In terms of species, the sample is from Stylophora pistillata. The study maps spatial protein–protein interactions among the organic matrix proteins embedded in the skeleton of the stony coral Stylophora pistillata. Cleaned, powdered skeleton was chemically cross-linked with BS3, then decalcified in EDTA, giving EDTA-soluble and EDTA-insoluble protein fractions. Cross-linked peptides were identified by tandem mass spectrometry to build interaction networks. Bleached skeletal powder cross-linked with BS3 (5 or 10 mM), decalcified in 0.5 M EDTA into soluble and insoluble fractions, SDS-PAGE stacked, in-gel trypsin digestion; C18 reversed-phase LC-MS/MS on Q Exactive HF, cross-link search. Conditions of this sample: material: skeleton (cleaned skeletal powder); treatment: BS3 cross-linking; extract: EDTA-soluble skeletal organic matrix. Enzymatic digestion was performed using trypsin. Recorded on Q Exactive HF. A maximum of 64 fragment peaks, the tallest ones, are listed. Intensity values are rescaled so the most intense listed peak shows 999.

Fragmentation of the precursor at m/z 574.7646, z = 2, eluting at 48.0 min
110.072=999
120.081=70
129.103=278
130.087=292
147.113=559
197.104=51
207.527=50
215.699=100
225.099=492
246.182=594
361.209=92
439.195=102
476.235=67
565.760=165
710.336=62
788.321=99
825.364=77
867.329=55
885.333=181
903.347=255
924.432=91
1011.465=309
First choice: HSVDSFDDVK
Estimated confidence: high
Modifications: none; Theoretical neutral mass: 1147.5146 Da; Error: +0.1 ppm; Matched intensity: 96%; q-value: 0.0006; Precursor neutral mass: 1147.515 Da; Residues whose order the peaks leave open: S5-F6
Fragment annotation: {"110.072": "imm H", "120.081": "imm F", "129.103": "y1-H2O", "130.087": "y1-NH3", "147.113": "y1", "197.104": "a2", "225.099": "b2", "246.182": "y2", "361.209": "y3", "439.195": "b4", "476.235": "y4", "565.760": "prec-H2O 2+", "710.336": "y6", "788.321": "b7", "825.364": "y7", "885.333": "b8-H2O", "903.347": "b8", "924.432": "y8", "1011.465": "y9"}